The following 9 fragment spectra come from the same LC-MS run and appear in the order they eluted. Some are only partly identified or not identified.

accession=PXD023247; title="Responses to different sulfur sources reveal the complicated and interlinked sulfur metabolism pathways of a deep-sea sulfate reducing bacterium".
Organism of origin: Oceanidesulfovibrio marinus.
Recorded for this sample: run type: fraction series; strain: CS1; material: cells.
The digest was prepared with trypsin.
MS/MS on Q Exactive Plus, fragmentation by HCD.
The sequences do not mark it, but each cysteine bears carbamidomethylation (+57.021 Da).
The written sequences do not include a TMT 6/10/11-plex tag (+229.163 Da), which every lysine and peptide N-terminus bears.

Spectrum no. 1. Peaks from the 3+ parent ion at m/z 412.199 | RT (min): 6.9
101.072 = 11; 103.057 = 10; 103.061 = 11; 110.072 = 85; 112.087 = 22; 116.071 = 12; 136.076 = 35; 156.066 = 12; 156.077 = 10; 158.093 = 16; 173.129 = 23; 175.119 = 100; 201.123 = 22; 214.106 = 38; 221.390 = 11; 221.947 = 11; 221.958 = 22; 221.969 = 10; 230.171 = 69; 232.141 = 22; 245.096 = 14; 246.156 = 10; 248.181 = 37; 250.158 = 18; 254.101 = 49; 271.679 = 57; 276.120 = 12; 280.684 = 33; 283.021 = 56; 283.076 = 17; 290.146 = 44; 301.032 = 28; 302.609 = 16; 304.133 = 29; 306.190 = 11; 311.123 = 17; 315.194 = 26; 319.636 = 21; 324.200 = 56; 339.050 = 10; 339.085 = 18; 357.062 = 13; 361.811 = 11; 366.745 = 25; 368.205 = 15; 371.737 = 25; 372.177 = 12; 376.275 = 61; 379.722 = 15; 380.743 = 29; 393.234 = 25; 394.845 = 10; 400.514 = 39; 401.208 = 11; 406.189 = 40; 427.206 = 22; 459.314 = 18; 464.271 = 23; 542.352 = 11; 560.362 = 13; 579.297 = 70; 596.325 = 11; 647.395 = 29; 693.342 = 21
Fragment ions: 175.12 y1; 290.15 y2; 427.21 y3; 214.11 y3++; 393.23 b1; 464.27 b2; 579.30 b3; 693.34 b4; 158.09 y1-NH3; 319.64 y5-NH3++; 406.19 precursor-NH3+++; 110.07 imm(H); 112.09 imm(R-NH3); 136.08 imm(Y); 230.17 whole tag
Interpretation: YADNNHDR as its M+1 isotope
Posterior probability: 99%
PTMs: only the fixed ones
Bond coverage: 7 of 7
Precursor neutral mass: 1233.575 Da (M+1 peak)

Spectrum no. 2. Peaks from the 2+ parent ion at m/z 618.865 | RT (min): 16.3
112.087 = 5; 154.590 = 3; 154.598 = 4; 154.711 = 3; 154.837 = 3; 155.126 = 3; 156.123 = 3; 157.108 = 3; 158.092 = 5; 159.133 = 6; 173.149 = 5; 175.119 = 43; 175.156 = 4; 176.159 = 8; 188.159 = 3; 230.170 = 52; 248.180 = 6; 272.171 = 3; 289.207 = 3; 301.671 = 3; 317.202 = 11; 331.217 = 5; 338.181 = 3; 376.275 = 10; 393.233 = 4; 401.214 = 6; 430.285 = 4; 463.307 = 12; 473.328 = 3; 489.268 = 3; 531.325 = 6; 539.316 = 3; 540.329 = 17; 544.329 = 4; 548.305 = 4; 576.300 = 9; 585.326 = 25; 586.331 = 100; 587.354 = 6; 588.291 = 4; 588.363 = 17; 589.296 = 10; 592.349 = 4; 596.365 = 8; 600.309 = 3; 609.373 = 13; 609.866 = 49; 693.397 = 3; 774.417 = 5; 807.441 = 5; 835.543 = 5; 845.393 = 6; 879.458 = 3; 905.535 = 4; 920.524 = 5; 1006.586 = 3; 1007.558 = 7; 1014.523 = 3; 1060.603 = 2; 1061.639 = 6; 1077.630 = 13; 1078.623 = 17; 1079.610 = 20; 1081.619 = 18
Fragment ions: 376.28 y1; 463.31 y2; 592.35 y3; 693.40 y4; 807.44 y5; 920.52 y6; 317.20 b1; 430.29 b2; 544.33 b3; 774.42 b5; 289.21 a1; 230.17 whole tag
Interpretation: SLNTESK
Posterior probability: 80%
Lower-ranked matches: other (20%)
Precursor neutral mass: 1235.715 Da

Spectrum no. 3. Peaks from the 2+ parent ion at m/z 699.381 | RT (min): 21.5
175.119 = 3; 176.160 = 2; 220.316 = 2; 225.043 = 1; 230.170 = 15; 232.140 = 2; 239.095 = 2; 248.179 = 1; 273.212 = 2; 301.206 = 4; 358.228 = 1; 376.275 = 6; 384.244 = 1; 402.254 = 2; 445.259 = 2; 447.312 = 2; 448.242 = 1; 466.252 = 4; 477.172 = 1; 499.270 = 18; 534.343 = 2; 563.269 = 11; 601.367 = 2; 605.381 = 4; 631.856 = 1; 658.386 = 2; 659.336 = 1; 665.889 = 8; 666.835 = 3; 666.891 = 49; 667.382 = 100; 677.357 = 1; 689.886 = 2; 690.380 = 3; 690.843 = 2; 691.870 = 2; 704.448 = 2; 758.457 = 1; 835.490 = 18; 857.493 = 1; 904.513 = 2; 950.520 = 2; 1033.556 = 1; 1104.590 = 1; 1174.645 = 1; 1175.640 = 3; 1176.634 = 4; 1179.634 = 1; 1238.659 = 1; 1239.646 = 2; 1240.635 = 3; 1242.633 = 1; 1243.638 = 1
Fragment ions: 376.28 y1; 447.31 y2; 534.34 y3; 605.38 y4; 704.45 y5; 835.49 y6; 950.52 y7; 301.21 b1; 448.24 b2; 563.27 b3; 1033.56 y8-CH4SO; 384.24 b2-CH4SO; 499.27 b3-CH4SO; 273.21 a1; 667.38 precursor-CH4SO++; 690.38 precursor-H2O++; 230.17 whole tag
Interpretation: AM(ox)N(deam)MVASAK
Posterior probability: 99%
PTMs: oxidation on M2 and deamidation on N3
Bond coverage: 8 of 8
Protein: ATP synthase gamma chain (atpG, A0A6P1ZK43)
Location: 23-31
Precursor neutral mass: 1396.747 Da

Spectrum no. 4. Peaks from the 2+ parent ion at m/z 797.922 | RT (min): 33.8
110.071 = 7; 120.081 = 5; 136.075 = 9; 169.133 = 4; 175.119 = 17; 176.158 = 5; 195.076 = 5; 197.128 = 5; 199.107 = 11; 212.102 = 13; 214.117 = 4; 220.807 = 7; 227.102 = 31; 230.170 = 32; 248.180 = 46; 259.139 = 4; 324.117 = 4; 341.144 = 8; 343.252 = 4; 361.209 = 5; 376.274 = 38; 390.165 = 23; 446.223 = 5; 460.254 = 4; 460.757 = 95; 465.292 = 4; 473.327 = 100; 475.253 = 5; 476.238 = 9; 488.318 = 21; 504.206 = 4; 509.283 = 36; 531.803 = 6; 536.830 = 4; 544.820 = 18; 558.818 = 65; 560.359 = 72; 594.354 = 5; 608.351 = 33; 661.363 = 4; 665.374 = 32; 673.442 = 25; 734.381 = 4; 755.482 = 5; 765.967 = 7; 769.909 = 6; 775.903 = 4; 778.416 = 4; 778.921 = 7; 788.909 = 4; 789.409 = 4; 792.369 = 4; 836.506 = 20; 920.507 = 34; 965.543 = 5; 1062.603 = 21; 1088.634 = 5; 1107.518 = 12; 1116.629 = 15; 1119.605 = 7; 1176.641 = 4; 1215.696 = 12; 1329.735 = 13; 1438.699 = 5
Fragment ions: 175.12 y1; 488.32 y4; 1119.61 y10; 361.21 b1; 476.24 b2; 792.37 b5; 1107.52 b8; 259.14 y2-NH3; 788.91 precursor-H2O++; 789.41 precursor-NH3++; 230.17 whole tag
Interpretation: MDTSQVTDIVTR
Posterior probability: 55%
Lower-ranked matches: other (45%)
Precursor neutral mass: 1593.829 Da

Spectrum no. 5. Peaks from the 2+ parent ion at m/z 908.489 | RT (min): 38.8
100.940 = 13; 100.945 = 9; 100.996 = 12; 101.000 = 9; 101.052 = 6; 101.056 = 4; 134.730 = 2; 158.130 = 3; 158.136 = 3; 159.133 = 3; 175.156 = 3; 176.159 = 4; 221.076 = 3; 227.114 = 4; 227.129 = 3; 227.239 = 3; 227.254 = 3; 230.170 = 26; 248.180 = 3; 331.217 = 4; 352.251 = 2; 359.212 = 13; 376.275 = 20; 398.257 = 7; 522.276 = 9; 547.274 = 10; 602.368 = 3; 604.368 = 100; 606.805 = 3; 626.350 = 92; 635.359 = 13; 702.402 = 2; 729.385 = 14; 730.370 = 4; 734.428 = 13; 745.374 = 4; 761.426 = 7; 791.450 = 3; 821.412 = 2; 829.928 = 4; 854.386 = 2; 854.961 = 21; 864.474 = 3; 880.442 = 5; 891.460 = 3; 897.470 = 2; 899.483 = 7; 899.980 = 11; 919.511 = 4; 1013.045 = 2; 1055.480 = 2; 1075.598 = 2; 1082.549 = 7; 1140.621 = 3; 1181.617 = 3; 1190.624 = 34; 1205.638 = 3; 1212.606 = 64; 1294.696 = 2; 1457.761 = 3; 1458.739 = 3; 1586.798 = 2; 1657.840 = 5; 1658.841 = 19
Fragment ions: 376.28 y1; 604.37 y3; 897.47 y6; 1082.55 y8; 1181.62 y9; 1294.70 y10; 1457.76 y11; 729.39 y11++; 359.21 b1; 522.28 b2; 635.36 b3; 734.43 b4; 791.45 b5; 919.51 b6; 1075.60 b8; 1212.61 b9; 880.44 y6-NH3; 331.22 a1; 899.48 precursor-H2O++; 899.98 precursor-NH3++; 230.17 whole tag
Interpretation: EYLVGQGVDPMK, carrying a sodium ion in place of a proton (+21.982 Da) at an undetermined site
Posterior probability: 90%
Protein: OmpA-like domain-containing protein (DQK91_12675, A0A6P1ZG84)
Location: 296-307
Precursor neutral mass: 1814.963 Da

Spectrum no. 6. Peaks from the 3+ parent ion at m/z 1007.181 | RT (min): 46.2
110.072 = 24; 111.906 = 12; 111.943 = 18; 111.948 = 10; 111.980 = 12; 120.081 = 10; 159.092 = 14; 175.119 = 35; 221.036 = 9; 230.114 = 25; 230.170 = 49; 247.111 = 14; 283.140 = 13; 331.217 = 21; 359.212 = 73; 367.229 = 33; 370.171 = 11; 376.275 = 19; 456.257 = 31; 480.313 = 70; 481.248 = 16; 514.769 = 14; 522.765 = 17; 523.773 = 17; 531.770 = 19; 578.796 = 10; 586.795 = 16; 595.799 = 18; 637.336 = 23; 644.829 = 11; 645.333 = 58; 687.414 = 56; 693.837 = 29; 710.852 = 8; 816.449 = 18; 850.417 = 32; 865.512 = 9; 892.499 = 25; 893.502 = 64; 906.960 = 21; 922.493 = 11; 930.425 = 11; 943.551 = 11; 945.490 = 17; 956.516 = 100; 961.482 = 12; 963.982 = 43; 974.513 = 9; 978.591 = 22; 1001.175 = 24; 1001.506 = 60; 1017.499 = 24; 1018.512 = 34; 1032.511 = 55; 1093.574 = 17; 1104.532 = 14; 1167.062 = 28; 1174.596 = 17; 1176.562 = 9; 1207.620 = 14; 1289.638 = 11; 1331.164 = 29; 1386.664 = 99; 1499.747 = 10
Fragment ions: 175.12 y1; 456.26 y4; 1017.50 y9; 1104.53 y10; 1386.66 y13; 693.84 y13++; 1499.75 y14; 816.45 b6; 945.49 b7; 1174.60 b9; 1001.18 precursor-NH3+++; 230.17 whole tag; 1001.51 precursor-NH3+++ 13C
Interpretation: IAGDMVETQVM(ox)VLPGQSPATYEPSPR as its M+1 isotope
Posterior probability: 80%
Lower-ranked matches: IAGDM(ox)VETQVMVLPGQSPATYEPSPR as its M+1 isotope (5%)
Precursor neutral mass: 3018.521 Da (M+1 peak)

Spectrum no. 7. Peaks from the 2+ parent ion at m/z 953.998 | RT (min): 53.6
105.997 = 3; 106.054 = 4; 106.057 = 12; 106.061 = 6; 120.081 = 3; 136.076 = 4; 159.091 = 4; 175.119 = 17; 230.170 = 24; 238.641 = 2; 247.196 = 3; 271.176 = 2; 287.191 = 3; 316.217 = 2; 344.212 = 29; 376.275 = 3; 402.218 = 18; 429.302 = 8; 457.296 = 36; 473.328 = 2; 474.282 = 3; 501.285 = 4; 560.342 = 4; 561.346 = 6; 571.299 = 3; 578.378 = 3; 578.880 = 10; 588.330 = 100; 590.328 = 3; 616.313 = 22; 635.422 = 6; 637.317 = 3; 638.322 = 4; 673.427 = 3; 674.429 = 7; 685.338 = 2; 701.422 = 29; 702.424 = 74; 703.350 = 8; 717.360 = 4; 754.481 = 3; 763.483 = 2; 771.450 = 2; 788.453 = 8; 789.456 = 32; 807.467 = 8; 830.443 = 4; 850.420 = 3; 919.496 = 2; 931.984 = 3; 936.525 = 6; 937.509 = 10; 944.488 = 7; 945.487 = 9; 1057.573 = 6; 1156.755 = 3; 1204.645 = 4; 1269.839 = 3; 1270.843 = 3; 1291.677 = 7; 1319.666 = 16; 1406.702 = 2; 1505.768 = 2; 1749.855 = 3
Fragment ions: 175.12 y1; 474.28 y3; 588.33 y4; 703.35 y5; 850.42 y6; 1291.68 y10; 1406.70 y11; 1505.77 y12; 287.19 b1; 402.22 b2; 501.29 b3; 616.31 b4; 717.36 b5; 830.44 b6; 944.49 b7; 1057.57 b8; 1204.65 b9; 1319.67 b10; 271.18 y2-NH3; 571.30 y4-NH3; 945.49 precursor-NH3++; 120.08 imm(F); 159.09 imm(W); 230.17 whole tag
Interpretation: GDVDTLNIFN(deam)NWIR
Posterior probability: 99%
PTMs: deamidation on N10
Bond coverage: 12 of 13
Protein: Amino acid ABC transporter substrate-binding protein (DQK91_17565, A0A6P1ZCS0)
Location: 238-251
Precursor neutral mass: 1905.981 Da

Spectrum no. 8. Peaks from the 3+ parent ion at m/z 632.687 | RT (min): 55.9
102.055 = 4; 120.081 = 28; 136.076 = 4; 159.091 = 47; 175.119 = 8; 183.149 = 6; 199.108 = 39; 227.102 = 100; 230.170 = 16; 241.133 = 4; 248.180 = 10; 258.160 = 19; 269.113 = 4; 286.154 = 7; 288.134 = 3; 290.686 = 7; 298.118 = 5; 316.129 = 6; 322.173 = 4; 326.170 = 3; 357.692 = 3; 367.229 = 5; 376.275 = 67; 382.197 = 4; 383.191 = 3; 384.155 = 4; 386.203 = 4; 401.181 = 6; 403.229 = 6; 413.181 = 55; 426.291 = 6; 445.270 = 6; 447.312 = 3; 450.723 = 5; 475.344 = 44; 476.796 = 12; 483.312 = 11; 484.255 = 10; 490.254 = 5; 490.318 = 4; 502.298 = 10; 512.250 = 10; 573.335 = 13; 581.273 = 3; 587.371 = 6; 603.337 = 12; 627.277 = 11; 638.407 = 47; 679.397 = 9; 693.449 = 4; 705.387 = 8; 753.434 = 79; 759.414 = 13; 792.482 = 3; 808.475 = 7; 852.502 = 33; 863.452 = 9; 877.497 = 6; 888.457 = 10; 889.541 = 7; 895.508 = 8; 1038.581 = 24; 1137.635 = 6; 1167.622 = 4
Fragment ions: 175.12 y1; 403.23 y3; 502.30 y4; 573.34 y5; 759.41 y6; 888.46 y7; 426.29 b2; 483.31 b3; 693.45 b5; 808.48 b6; 895.51 b7; 1137.64 b9; 286.15 y2-H2O; 386.20 y3-NH3; 877.50 b7-H2O; 102.06 imm(E); 159.09 imm(W); 230.17 whole tag
Interpretation: PVGPLDSLEWAVVER
Posterior probability: 99%
PTMs: only the fixed ones
Bond coverage: 11 of 14
Precursor neutral mass: 1895.039 Da

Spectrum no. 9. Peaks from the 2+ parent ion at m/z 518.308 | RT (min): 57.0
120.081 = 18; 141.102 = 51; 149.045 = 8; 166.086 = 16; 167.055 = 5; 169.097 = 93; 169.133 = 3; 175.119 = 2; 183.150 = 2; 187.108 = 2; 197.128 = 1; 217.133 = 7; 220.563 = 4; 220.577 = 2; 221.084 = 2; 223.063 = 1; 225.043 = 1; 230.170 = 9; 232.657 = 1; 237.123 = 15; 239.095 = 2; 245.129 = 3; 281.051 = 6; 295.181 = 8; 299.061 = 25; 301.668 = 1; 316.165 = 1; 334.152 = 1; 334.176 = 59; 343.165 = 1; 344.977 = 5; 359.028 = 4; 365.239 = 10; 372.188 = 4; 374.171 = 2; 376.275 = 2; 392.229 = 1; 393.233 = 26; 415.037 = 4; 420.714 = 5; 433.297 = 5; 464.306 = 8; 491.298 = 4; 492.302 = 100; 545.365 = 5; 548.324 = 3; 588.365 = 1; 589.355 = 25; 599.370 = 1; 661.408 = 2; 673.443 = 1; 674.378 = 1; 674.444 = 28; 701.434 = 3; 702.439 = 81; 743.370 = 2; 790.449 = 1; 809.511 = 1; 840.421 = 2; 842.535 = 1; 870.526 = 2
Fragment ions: 166.09 y1; 237.12 y2; 334.18 y3; 393.23 b1; 492.30 b2; 589.36 b3; 702.44 b4; 870.53 b6; 316.17 y3-H2O; 365.24 a1; 464.31 a2; 674.44 a4; 842.54 a6; 141.10 int. PA-CO; 169.10 int. PA; 169.13 int. VP-CO; 197.13 int. VP; 120.08 imm(F); 230.17 whole tag
Interpretation: YVPIPAF
Posterior probability: 98%
PTMs: only the fixed ones
Bond coverage: 6 of 6
Protein: Indolepyruvate oxidoreductase subunit IorA (iorA, A0ABX6NCR0)
Location: 211-217
Precursor neutral mass: 1034.601 Da